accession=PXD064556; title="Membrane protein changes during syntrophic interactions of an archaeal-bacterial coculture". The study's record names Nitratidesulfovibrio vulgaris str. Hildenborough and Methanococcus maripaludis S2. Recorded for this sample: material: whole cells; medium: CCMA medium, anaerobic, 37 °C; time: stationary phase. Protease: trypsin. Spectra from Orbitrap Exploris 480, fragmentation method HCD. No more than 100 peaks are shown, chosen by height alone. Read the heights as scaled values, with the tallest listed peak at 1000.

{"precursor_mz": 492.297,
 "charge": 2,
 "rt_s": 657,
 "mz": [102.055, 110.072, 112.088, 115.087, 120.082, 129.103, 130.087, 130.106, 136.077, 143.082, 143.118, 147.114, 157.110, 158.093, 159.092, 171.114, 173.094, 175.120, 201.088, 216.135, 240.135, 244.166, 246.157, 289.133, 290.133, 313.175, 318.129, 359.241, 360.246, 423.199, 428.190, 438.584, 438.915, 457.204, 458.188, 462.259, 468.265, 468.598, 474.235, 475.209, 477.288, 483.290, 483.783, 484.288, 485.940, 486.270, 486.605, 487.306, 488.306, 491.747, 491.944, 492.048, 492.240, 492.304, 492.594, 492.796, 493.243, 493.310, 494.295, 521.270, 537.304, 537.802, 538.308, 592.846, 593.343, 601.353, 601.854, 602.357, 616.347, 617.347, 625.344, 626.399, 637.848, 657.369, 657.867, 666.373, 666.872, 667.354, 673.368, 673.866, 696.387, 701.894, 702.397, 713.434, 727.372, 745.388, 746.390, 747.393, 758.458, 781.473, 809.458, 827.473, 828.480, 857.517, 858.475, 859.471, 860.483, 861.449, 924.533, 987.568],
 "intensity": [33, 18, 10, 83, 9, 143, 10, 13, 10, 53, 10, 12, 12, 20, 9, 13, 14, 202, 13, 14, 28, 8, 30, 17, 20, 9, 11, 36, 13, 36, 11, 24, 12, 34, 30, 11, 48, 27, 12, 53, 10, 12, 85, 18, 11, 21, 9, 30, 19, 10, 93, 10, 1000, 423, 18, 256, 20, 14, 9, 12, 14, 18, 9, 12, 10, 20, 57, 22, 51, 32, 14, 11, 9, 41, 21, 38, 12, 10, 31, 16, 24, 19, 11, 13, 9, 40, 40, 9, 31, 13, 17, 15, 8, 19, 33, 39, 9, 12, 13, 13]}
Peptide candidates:
#1 RNSPVAALR | fairly confident
PTMs: none
Source protein: Uncharacterized protein (DVU_1177, Q72CV6)
Position in protein: 111-119
Protein's organism: Nitratidesulfovibrio vulgaris
Observed mass: 982.579 Da
Order taken from the database: P4-A6
Assigned peaks: y(1) at 175.120, y(3) at 359.241, y(6) at 626.399, y(7) at 713.434, y(8) at 827.473, b(6) at 625.344, b(6) 2+ at 313.175, b(7) at 696.387, b(8) at 809.458, y(1)-H2O at 157.110, y(1)-NH3 at 158.093, a(8) at 781.473, precursor-H2O 2+ at 483.290, precursor-NH3 2+ at 483.783, immonium R-NH3 at 112.088, y(3) isotope at 360.246, precursor-NH3 2+ isotope at 484.288, y(8) isotope at 828.480